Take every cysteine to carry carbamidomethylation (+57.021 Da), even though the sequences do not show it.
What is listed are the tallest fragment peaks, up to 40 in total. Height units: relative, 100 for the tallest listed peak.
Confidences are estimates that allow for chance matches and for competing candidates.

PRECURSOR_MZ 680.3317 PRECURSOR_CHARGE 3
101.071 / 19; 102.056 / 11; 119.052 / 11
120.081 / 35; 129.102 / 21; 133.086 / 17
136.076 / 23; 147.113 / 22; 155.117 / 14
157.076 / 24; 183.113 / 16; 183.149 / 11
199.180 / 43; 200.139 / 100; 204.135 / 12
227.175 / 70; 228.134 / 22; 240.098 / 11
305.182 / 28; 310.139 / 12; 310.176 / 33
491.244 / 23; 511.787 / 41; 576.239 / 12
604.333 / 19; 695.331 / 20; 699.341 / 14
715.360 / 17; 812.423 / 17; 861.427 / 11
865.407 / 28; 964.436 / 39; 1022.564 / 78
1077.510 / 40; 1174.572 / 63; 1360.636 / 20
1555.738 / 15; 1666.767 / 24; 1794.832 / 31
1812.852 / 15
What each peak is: 101.071 [immonium Q], 102.056 [immonium E], 129.102 [y1-H2O], 147.113 [y1], 200.139 [a2], 204.135 [y2], 228.134 [b2], 305.182 [y3], 491.244 [y5], 604.333 [y6], 715.360 [y7-NH3], 861.427 [y8], 964.436 [b8], 1077.510 [b9], 1555.738 [y14], 1666.767 [y15-NH3], 1794.832 [y16-NH3]
Putative peptide: NLQQEITDLTEQLGETGK and a sodium ion in place of a proton (+21.982 Da), position not fixed by the fragments 0.90
Observed mass: 2037.973 Da

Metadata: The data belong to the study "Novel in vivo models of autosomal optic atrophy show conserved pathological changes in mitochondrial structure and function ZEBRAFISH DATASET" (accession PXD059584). The sample material stems from Danio rerio. Experimental condition: material: larval heads. Digested with trypsin. Tandem mass spectra were obtained on Q Exactive. Charge deconvolution was applied to those fragments whose charge was readable.